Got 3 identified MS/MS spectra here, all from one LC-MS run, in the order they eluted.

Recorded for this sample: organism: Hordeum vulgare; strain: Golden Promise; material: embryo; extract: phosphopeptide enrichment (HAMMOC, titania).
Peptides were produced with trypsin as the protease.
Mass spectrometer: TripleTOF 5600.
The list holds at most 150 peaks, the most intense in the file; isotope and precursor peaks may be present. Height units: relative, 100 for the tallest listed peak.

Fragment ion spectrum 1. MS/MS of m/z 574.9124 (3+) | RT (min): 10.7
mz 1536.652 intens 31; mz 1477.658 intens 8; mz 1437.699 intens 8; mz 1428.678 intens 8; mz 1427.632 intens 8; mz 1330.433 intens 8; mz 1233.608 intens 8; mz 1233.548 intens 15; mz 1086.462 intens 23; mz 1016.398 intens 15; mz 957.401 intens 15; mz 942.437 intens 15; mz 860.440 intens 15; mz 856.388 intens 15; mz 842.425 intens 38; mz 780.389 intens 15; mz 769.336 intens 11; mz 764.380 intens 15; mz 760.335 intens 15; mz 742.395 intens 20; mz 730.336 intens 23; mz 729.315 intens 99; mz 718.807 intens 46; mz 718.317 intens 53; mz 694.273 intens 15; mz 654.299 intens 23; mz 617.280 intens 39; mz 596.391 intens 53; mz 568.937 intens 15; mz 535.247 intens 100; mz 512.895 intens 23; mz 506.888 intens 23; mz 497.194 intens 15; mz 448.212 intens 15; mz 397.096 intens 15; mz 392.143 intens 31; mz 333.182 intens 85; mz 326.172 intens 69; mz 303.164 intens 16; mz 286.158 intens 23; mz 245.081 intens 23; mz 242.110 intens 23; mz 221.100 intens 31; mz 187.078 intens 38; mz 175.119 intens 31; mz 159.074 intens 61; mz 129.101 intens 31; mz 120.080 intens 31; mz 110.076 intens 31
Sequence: DATSDFEDIGHSDSAR
Assignment confidence: 0.99
Other possibilities: nothing close
Mods: none | Monoisotopic mass: 1721.7129 Da | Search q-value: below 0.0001 | Neutral mass: 1721.715 Da
Fragment annotation: imm. F 120.080, a2 159.074, y1 175.119, y3 333.182, internal DFE 392.143, y4 448.212, y5 535.247, y11²⁺ 617.280, y6-H2O 654.299, y13²⁺ 718.317, y7 729.315, y8 842.425, y10 1086.462, y11 1233.548, y14 1536.652

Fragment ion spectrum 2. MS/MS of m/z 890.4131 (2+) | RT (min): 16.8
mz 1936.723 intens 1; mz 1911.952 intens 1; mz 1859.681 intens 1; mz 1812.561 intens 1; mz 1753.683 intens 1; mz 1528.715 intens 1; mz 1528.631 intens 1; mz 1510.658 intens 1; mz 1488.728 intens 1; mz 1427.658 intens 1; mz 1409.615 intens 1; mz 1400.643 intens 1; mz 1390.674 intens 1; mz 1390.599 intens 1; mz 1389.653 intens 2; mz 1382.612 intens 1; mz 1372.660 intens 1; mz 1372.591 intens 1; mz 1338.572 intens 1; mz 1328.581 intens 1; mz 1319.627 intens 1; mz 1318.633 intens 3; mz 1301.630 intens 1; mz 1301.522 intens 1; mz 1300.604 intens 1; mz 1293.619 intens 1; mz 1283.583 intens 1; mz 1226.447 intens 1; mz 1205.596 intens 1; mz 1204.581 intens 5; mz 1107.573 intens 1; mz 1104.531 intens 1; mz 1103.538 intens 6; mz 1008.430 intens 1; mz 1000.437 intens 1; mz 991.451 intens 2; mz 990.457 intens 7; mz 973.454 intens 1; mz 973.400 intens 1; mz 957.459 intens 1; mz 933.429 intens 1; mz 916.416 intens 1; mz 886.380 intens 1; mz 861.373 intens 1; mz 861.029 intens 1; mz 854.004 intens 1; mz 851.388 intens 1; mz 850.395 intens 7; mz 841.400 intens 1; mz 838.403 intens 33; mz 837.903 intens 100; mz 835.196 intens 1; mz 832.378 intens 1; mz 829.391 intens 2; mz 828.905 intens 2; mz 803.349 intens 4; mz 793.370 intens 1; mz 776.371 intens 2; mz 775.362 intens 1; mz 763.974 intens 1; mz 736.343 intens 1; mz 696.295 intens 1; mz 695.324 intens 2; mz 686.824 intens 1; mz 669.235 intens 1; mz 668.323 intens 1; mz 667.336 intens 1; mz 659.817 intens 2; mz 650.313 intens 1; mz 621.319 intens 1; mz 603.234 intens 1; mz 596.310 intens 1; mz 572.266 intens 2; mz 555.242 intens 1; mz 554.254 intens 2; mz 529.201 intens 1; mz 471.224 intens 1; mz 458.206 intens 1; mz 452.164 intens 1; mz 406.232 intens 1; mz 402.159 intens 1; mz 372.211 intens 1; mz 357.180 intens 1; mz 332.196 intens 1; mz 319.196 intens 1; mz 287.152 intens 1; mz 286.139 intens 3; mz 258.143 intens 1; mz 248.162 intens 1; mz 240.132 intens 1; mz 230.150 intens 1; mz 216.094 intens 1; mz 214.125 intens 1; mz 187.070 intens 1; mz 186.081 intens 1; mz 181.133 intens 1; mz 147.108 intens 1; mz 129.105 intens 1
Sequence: DAVANTLGMGGDNTNTTK
Assignment confidence: 0.90
Other possibilities: nothing close
Mods: none | Monoisotopic mass: 1778.8105 Da | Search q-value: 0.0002 | Neutral mass: 1778.812 Da
Fragment annotation: b2 187.070, y2-H2O 230.150, y2 248.162, a3 258.143, b3 286.139, b4 357.180, b5 471.224, b6-H2O 554.254, b6-NH3 555.242, b6 572.266, b7-H2O 667.336, b7-NH3 668.323, y7-H2O 775.362, y7 793.370, y8-H2O 832.378, y8 850.395

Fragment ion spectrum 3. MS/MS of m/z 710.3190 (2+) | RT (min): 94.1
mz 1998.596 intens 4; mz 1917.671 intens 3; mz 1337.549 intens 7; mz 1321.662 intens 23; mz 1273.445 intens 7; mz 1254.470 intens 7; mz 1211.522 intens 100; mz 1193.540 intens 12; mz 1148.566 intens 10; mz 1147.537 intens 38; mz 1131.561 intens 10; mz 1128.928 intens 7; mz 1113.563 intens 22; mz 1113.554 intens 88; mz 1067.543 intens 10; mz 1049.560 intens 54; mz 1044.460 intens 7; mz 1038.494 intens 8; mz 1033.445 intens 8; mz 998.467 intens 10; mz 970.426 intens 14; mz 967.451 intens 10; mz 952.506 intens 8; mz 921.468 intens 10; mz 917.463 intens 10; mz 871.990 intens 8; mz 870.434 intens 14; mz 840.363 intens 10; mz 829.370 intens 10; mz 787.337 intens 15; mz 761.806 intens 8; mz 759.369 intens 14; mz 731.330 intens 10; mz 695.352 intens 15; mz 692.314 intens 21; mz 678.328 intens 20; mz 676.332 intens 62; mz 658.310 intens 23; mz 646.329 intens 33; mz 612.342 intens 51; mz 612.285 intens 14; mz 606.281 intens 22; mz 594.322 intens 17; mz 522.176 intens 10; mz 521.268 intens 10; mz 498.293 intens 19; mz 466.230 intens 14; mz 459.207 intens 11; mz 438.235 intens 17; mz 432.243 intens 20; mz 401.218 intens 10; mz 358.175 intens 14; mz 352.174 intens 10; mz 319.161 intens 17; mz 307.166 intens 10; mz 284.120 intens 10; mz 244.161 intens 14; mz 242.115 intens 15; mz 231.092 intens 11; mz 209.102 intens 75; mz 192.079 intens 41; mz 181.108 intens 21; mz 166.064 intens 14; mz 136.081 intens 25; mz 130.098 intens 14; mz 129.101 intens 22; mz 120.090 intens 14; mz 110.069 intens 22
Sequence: AHPGSLT(ph)PM(ox)LGDK
Assignment confidence: 0.95
Other possibilities: nothing close
Mods: phosphorylation on T7 and oxidation on M9 | Monoisotopic mass: 1418.6265 Da | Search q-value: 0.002 | Neutral mass: 1418.623 Da
Fragment annotation: imm. H 110.069, y1-H2O 129.101, a2 181.108, b2 209.102, y3 319.161, internal PM(ox)L 358.175, y4 432.243, y11²⁺ 606.281, b7-H3PO4 646.329, y6-H2O 658.310, y6 676.332, y7-H3PO4 759.369, y8 970.426, y11-H3PO4 1113.563, y11-CH4SO 1147.537, y11-H2O 1193.540, y11 1211.522